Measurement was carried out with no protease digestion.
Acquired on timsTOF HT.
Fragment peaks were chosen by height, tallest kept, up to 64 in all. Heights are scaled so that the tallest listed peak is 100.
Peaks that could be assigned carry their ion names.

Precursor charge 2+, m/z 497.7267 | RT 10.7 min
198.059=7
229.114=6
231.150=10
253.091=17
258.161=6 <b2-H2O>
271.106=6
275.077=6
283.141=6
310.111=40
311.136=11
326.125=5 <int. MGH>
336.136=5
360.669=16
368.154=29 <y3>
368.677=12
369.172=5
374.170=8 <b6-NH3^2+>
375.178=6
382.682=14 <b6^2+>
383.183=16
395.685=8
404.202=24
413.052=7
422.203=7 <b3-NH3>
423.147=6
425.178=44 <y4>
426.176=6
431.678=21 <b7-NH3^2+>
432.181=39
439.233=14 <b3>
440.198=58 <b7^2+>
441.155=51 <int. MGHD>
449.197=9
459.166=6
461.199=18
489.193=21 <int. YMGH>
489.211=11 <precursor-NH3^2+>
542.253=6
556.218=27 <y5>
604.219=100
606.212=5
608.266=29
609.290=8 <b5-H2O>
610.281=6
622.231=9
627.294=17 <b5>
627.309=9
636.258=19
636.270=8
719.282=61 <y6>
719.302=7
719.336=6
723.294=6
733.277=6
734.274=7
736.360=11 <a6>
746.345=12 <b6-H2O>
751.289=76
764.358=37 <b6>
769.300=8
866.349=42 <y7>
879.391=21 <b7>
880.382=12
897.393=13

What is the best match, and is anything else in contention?
KFYMGHDP (confidence 99%)